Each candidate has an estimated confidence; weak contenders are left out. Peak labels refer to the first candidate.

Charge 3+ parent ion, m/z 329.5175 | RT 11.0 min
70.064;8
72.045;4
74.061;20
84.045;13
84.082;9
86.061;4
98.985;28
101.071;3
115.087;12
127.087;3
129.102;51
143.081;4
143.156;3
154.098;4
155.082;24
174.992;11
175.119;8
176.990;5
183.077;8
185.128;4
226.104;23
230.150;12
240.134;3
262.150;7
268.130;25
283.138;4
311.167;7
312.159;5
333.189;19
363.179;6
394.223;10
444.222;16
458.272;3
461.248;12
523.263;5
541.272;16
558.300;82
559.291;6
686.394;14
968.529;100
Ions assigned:
175.119 → y1+ +R
262.150 → y2+ +S
333.189 → y3+ +A
461.248 → y4+ +Q
558.300 → y5+ +P
686.394 → y6+ +K
394.223 → y7++ +T
444.222 → y4-NH3+
541.272 → y5-NH3+
183.077 → b2-NH3+
283.138 → b3-H2O+
101.071 → a1+
70.064 → imm. P
74.061 → imm. T
84.045 → imm. Q-NH3
84.082 → imm. K-NH3
Candidates:
#1 QATKPQASR - secure, 99%
Modified residues: none | Formula: C40H71N15O14 | Monoisotopic mass: 985.5305 Da | Mass error: +0.2 ppm | Explained intensity: 41% | Backbone bonds with an ion: 7 of 8 | From protein: pre-rRNA 2'-O-ribose RNA methyltransferase FTSJ3 (FTSJ3, Q8IY81) | Location: 179-187 | Species: Homo sapiens | Measured neutral mass: 985.531 Da

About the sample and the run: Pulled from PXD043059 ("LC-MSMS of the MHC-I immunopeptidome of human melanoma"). Species sampled: Homo sapiens. Experimental condition: extract: MHC class I immunoprecipitated peptides. No protease digestion was performed before the peptides were measured. Acquisition was done on orbitrap.